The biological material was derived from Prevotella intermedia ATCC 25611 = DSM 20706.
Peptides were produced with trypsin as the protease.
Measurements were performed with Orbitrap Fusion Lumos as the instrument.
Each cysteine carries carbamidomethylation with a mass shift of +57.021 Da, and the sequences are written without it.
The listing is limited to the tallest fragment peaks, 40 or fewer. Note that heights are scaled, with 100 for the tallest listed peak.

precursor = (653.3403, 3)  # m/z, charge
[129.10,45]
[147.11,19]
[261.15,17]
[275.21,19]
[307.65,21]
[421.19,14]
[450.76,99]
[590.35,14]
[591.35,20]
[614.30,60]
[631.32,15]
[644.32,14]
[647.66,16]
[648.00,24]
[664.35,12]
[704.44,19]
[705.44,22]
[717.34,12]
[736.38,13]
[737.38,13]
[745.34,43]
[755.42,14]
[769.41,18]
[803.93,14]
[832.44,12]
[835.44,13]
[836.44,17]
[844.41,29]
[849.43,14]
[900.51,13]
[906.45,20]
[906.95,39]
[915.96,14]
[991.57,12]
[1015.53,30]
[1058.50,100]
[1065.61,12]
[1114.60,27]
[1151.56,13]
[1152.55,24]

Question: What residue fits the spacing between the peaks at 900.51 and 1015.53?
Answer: Gap 115.02: aspartate (D), residue mass 115.03.

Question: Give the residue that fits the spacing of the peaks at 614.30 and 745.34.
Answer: The difference is 131.04, which corresponds to methionine (M), residue mass 131.04.

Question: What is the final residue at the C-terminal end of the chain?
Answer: It is lysine (K).

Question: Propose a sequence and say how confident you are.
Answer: RTNQNMVVDLRPICNK
Conf.: 99%

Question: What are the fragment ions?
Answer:
y1 147.11
y2 261.15
y3 421.19
y5 631.32
y7 900.51
y7²⁺ 450.76
y8 1015.53
y9 1114.60
b5 614.30
b5²⁺ 307.65
b6 745.34
b7 844.41
b9 1058.50
b11²⁺ 664.35
b13²⁺ 769.41
b14²⁺ 849.43
b15²⁺ 906.45
y1-H2O 129.10
a6 717.34
parent-NH3³⁺ 647.66
parent-NH3³⁺+i 648.00
b15²⁺+i 906.95